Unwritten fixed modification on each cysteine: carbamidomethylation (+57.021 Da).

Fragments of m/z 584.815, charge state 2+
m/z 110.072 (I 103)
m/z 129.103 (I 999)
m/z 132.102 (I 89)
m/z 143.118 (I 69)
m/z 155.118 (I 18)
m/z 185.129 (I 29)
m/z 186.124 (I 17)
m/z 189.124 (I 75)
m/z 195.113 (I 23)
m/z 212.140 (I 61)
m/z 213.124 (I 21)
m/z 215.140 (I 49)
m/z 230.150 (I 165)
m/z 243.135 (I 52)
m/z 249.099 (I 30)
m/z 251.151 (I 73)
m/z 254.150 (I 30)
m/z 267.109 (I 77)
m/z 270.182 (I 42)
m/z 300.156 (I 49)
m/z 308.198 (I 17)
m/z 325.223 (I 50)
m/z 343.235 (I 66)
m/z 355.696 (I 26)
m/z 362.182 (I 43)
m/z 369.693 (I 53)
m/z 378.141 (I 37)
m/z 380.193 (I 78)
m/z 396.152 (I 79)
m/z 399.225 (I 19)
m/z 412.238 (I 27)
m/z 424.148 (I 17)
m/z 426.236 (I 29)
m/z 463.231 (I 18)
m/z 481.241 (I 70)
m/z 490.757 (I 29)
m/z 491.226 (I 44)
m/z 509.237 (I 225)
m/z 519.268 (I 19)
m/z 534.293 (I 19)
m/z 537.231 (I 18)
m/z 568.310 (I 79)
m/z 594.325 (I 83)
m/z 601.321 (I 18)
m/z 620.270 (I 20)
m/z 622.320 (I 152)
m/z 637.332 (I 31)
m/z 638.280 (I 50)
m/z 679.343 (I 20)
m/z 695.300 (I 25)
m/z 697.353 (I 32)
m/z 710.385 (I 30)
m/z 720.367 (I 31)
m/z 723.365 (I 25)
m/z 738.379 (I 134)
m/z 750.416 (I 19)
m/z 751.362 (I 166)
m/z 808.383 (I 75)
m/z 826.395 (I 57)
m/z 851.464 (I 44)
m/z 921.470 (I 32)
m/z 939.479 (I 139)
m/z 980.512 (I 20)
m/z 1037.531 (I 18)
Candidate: TKLEEHLEGI (confidence 99%)
Modifications: none
Chemical formula: C51H85N13O18
Calculated mass: 1167.6136 Da
From protein: Protein S100-A12 (S100A12, P80511)
Position in protein: 2-11
Taxon: Homo sapiens
Precursor neutral mass: 1167.615 Da
Cleavage: one end was not made by the enzyme
Order not shown by the fragments: none
Fragment matches: H immonium 110.07 | y1 132.10 | y2 189.12 | b2-H2O 212.14 | b2-NH3 213.12 | b2 230.15 | y3-H2O 300.16 | b3-H2O 325.22 | b3 343.24 | EHL-H2O internal 362.18 | b6^2 369.69 | EEH-H2O internal 378.14 | EHL internal 380.19 | EEH internal 396.15 | b7^2 426.24 | b8^2 490.76 | LEEH internal 509.24 | b9^2 519.27 | y9^2 534.29 | y5 568.31 | b5 601.32 | y6-H2O 679.34 | y6 697.35 | a6 710.39 | b6-H2O 720.37 | b6 738.38 | y7-H2O 808.38 | y7 826.40 | b7 851.46 | y8-H2O 921.47 | y8 939.48 | b8 980.51 | b9 1037.53

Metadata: The sample under study is from Homo sapiens. Recorded for this sample: material: sputum. The digesting enzyme was trypsin. Instrument = Q Exactive HF.